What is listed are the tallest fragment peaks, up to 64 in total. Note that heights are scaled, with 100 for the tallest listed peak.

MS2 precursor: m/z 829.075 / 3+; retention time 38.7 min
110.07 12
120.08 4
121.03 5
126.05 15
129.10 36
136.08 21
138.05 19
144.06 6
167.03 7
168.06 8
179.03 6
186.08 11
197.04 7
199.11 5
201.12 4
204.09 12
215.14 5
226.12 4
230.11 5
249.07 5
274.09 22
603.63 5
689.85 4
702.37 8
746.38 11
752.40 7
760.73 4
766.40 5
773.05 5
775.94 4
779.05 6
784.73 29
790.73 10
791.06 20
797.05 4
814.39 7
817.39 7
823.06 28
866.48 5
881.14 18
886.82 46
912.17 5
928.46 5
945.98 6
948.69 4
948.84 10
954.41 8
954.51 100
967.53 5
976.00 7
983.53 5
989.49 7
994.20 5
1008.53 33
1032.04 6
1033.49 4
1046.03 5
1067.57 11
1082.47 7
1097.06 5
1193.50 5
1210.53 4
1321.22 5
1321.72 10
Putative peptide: EIRRISQTYQQQYGRSLEDD (confidence 90%)
Molecular formula: C104H165N33O38
Calculated mass: 2484.1993 Da
Explained intensity: 17%
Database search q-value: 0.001
Order taken from the database: E1-Q10, Y13-E18
Fragment annotation:
mz,ion
823.06,parent-H2O+++
136.08,immonium Y
702.37,b11++
954.41,y8+
989.49,b16-NH3++
1082.47,y9+
945.98,b15-NH3++
866.48,b7-NH3+
249.07,y2+
1046.03,b17-NH3++
215.14,a2+
1193.50,y10-NH3+
967.53,b8-NH3+
766.40,b12++
1210.53,y10+

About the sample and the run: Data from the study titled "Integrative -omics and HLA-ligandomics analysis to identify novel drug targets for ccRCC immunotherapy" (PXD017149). The sample derives from Homo sapiens. The sample: material: tumor tissue; clinical group: clear cell renal cell carcinoma; extract: HLA class II peptides (Tü39 and L243 immunoprecipitation). No enzymatic digestion preceded the measurement of these peptides. Acquisition: HCD on LTQ Orbitrap.